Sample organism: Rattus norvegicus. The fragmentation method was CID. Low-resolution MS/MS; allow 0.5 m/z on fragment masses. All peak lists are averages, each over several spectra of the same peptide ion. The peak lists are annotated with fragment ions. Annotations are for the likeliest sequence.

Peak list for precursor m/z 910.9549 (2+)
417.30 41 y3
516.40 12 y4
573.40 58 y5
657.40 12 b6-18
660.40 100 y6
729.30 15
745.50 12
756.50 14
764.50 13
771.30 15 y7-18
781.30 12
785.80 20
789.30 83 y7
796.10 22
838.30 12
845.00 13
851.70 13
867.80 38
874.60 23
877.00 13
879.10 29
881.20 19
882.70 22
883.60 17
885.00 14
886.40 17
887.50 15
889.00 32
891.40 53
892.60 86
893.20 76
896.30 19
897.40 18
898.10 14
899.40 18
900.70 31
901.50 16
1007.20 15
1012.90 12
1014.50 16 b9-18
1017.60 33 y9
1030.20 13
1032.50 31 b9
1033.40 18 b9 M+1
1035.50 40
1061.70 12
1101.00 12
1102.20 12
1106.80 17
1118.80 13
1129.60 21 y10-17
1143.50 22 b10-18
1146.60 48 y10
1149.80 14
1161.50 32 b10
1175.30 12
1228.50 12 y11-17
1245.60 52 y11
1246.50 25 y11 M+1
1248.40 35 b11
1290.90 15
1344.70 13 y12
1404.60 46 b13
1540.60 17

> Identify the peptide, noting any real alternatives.
IESFVVEDIESGVQNR 99%

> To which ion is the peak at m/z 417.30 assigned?
Assignment for m/z 417.30: y3, i.e. the last 3 residues (QNR), charge 1+.

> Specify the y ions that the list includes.
y3, y4, y5, y6, y7, y9, y10, y11 and y12.

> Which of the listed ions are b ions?
b9, b10, b11 and b13.

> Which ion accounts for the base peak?
m/z 660.40, ion y6, the last 6 residues (SGVQNR), charge 1+.